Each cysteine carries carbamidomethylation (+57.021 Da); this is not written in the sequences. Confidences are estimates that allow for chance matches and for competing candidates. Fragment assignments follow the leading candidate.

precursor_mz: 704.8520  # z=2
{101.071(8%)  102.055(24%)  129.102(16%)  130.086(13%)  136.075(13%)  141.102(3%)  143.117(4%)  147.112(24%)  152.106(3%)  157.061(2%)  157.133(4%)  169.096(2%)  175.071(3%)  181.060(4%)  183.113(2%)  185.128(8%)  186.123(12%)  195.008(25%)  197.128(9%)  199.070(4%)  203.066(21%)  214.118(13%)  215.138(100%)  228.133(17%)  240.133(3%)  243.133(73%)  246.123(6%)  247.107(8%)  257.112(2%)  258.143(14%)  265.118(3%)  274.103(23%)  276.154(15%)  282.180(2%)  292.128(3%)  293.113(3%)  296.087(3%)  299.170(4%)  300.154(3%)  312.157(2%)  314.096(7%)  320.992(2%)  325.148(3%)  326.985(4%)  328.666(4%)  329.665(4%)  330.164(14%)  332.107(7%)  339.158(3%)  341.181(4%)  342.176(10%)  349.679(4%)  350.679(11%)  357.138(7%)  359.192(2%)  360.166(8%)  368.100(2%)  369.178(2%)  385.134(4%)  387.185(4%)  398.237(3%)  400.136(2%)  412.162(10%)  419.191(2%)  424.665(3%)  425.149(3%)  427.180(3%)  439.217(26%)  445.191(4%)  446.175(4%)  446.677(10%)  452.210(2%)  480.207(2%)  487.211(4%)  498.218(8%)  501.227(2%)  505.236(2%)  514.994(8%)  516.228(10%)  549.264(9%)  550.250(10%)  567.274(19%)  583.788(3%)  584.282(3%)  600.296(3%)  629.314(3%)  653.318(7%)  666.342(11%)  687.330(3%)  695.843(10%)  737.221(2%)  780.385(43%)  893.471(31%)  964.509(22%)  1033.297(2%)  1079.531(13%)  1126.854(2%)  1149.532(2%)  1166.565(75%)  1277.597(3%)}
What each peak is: 215.138 a(2), 1166.565 y(10), 243.133 b(2), 780.385 y(6), 893.471 y(7), 439.217 y(3), 147.112 y(1), 102.055 Imm-E, 274.103 SDA internal, 964.509 y(8), 203.066 SD internal, 567.274 y(4), 228.133 IN internal, 129.102 y(1)-H2O, 276.154 y(2), 258.143 y(2)-H2O, 330.164 b(3), 130.086 y(1)-NH3, 1079.531 y(9), 214.118 NV internal, 136.075 Imm-Y, 186.123 NV-CO internal, 666.342 y(5), 550.250 y(4)-NH3, 695.843 prec-H2O++, 342.176 NVQ internal, 516.228 b(5), 549.264 y(4)-H2O, 185.128 AI internal, 101.071 Imm-Q, 498.218 b(5)-H2O, 314.096 ESD-H2O internal, 332.107 ESD internal, 445.191 b(4), 157.133 AI-CO internal, 387.185 SDAI internal, 299.170 AIN internal, 427.180 b(4)-H2O, 265.118 YE-CO internal, 293.113 YE internal, 300.154 DAI internal, 583.788 y(10)++, 398.237 AINV internal, 629.314 b(6), 292.128 QY internal, 1277.597 y(11)-H2O, 175.071 SD-CO internal, 505.236 NVQY internal, 312.157 b(3)-H2O, 1149.532 y(10)-NH3
Candidate peptides:
1) LESDAINVQYEK: 0.99
Modified residues: none
Bonds covered: 10 of 11
From protein: TAR DNA-binding protein 43 N-terminal domain-containing protein (Bm9363, A0A4E9F1C6)
Protein positions: 1843-1854
Organism: Brugia malayi
Neutral mass: 1407.689 Da
Order not fixed by the main ion series: L1-E2

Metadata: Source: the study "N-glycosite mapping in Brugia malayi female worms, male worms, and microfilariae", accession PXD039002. The sample material stems from Brugia malayi. The study maps N-linked glycosylation sites across the proteome of the filarial parasite Brugia malayi at three host stages: adult female worms, adult male worms and microfilariae. Tryptic peptides were deglycosylated with PNGase F in 18O water, either without enrichment (total) or after Fbs1-GYR enrichment of N-glycopeptides. Each stage sample was a pooled lysate analysed in technical triplicate. Sample details: material: whole worms; time: adult female; treatment: PNGase F deglycosylation in 18O water; extract: total tryptic peptides (no enrichment). Peptides were produced with trypsin as the protease. MS/MS on Q Exactive, fragmentation by HCD.